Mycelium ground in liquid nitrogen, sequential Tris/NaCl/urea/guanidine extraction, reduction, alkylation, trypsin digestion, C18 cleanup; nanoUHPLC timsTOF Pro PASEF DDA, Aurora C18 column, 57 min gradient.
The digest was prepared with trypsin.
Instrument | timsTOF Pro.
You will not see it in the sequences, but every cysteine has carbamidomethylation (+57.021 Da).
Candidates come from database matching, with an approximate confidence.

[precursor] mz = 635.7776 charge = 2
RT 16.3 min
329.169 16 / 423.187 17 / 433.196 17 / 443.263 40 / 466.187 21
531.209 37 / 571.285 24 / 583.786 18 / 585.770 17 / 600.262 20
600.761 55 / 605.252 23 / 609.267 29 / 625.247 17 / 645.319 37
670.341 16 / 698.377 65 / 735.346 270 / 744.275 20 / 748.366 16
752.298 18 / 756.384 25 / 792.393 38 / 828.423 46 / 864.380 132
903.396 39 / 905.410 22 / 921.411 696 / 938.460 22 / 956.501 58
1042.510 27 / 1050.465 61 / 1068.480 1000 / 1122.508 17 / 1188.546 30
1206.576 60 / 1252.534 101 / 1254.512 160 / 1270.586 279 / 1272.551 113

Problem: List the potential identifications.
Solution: {"AMFGETDETAAK": "99%"}

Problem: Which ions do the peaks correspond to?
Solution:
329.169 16 ? / 423.187 17 ? / 433.196 17 ? / 443.263 40 ? / 466.187 21 ?
531.209 37 ? / 571.285 24 ? / 583.786 18 ? / 585.770 17 ? / 600.262 20 y11++
600.761 55 ? / 605.252 23 ? / 609.267 29 ? / 625.247 17 ? / 645.319 37 ?
670.341 16 ? / 698.377 65 ? / 735.346 270 y7+ / 744.275 20 ? / 748.366 16 ?
752.298 18 ? / 756.384 25 ? / 792.393 38 ? / 828.423 46 ? / 864.380 132 y8+
903.396 39 y9-H2O+ / 905.410 22 ? / 921.411 696 y9+ / 938.460 22 ? / 956.501 58 ?
1042.510 27 ? / 1050.465 61 y10-H2O+ / 1068.480 1000 y10+ / 1122.508 17 ? / 1188.546 30 ?
1206.576 60 ? / 1252.534 101 ? / 1254.512 160 ? / 1270.586 279 ? / 1272.551 113 ?

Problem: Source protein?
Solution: Triosephosphate isomerase (PDIGIT_LOCUS10325, A0A9W4UJA3), residues 107 to 118.

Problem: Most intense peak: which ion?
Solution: Peak m/z 1068.480 -> y10+: the last 10 residues (FGETDETAAK), charge 1+.

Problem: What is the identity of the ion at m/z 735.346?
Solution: m/z 735.346 is assigned as y7+, that is, the last 7 residues (TDETAAK), charge 1+.